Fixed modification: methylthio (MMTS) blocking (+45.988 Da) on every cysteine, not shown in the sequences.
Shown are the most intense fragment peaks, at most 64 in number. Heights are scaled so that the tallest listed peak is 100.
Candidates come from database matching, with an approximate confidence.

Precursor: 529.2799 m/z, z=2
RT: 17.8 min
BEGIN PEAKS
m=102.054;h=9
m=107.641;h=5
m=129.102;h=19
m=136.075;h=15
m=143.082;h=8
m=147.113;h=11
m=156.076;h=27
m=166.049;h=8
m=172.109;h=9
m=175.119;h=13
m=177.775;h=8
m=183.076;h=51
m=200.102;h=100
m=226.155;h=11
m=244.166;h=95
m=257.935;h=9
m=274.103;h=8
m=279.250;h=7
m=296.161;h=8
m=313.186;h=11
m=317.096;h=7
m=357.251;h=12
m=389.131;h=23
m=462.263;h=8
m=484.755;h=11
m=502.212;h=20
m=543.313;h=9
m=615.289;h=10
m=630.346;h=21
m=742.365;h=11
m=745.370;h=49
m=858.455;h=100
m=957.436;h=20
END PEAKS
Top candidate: AQLDSADIPK [high]
PTMs: none | Molecular formula: C45H76N12O17 | Theoretical neutral mass: 1056.5451 Da | Precursor mass error: +0.1 ppm | Matched intensity: 75% | Backbone bonds with an ion: 7 of 9 | Organism: Homo sapiens
Fragment assignments:
BEGIN PEAKS
m=102.054;h=9 <?>
m=107.641;h=5 <?>
m=129.102;h=19 <y1-H2O>
m=136.075;h=15 <?>
m=143.082;h=8 <?>
m=147.113;h=11 <y1>
m=156.076;h=27 <?>
m=166.049;h=8 <?>
m=172.109;h=9 <a2>
m=175.119;h=13 <?>
m=177.775;h=8 <?>
m=183.076;h=51 <b2-NH3>
m=200.102;h=100 <b2>
m=226.155;h=11 <y2-H2O>
m=244.166;h=95 <y2>
m=257.935;h=9 <?>
m=274.103;h=8 <int DSA>
m=279.250;h=7 <?>
m=296.161;h=8 <b3-NH3>
m=313.186;h=11 <b3>
m=317.096;h=7 <?>
m=357.251;h=12 <y3>
m=389.131;h=23 <int DSAD>
m=462.263;h=8 <?>
m=484.755;h=11 <y9-H2O++>
m=502.212;h=20 <?>
m=543.313;h=9 <y5>
m=615.289;h=10 <?>
m=630.346;h=21 <y6>
m=742.365;h=11 <?>
m=745.370;h=49 <y7>
m=858.455;h=100 <y8>
m=957.436;h=20 <?>
END PEAKS

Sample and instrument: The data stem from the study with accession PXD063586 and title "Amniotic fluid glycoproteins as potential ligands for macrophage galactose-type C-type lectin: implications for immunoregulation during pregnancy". The sample was obtained from Homo sapiens. Sample details: material: amniotic fluid. Protease: trypsin. Mass spectrometer used: Orbitrap Exploris 480.